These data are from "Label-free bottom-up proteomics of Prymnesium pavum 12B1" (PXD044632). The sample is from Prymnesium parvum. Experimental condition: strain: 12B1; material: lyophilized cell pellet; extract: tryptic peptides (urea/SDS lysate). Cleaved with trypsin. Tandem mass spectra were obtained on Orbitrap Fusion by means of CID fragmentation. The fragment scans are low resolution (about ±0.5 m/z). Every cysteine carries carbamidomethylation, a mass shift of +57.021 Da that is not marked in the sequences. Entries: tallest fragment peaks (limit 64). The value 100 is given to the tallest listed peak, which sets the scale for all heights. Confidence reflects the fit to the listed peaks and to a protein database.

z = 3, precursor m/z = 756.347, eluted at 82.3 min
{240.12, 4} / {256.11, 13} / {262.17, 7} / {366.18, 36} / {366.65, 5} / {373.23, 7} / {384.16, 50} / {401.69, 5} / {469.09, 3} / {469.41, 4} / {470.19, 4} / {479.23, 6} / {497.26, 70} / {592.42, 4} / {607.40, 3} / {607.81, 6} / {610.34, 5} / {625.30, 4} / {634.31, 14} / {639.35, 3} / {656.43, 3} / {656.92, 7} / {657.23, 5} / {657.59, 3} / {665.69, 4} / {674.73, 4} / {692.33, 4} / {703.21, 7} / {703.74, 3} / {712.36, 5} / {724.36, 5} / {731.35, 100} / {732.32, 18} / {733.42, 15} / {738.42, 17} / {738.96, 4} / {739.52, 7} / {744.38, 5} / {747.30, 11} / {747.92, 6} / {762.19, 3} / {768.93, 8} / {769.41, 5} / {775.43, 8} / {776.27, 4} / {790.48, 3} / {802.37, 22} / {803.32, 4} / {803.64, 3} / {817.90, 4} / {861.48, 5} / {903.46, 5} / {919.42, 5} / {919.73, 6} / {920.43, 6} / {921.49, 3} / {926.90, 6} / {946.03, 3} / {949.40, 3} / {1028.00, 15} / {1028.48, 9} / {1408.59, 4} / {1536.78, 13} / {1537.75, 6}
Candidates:
- KFGGDATLIGDEGGFAPPCDSR (strong)
Modifications: only the fixed ones
Formula: C97H147N27O34S
Intensity explained: 40%
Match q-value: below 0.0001
Taxon: Prymnesium parvum
Observed mass: 2266.019 Da
Order not shown by the fragments: K1-L8, G10-G14, P18-C19, S21-R22
Peak identities: 262.17 (y2) | 634.31 (y5) | 731.35 (y6) | 366.18 (y6++) | 802.37 (y7) | 401.69 (y7++) | 949.40 (y8) | 790.48 (b8) | 903.46 (b9) | 1536.78 (b16) | 768.93 (b16++) | 946.03 (b19++) | 373.23 (b4-NH3) | 724.36 (b15-H2O++) | 732.32 (y6 13C) | 803.32 (y7 13C) | 1537.75 (b16 13C)